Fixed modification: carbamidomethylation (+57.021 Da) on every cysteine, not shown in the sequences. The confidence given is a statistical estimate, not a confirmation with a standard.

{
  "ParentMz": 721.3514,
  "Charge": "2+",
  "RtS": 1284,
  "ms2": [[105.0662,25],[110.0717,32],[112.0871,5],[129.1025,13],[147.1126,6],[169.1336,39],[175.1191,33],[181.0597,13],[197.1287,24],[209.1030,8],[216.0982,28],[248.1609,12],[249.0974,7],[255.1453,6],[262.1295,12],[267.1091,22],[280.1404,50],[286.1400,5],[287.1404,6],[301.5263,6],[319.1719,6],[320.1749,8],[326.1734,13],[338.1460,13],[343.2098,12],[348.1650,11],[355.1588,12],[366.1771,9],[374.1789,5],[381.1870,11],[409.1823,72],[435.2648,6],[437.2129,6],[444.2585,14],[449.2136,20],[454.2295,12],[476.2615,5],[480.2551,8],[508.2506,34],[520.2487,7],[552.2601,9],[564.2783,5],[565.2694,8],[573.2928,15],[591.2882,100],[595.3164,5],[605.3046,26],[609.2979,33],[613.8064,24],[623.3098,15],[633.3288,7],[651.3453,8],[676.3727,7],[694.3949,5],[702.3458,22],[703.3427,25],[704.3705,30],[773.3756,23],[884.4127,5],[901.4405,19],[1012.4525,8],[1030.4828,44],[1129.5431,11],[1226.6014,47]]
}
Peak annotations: 1226.6014 (y11) | 1030.4828 (y9) | 175.1191 (y1) | 216.0982 (b2) | 613.8064 (y11++) | 773.3756 (y7) | 702.3458 (y6) | 901.4405 (y8) | 573.2928 (y5) | 444.2585 (y4) | 326.1734 (int(PVE)) | 343.2098 (y3) | 454.2295 (int(QPVE)) | 1129.5431 (y10) | 884.4127 (y8-NH3) | 112.0871 (imm(R-NH3))
Proposed sequence: SQPVEQAEETPAR
Estimated probability: 99%
Mods: none
Precursor mass error: +2.6 ppm
Matched intensity: 29%
Bond coverage: 10 of 12
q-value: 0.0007
Neutral mass: 1440.688 Da
Cleavage: one end was not made by the enzyme
Order taken from the database: S1-Q2, P11-A12

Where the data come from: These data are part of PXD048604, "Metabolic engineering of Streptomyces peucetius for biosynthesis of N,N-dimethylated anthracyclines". The analysed material came from Streptomyces peucetius subsp. caesius. The digestion used trypsin. Measured on Q Exactive HF (HCD).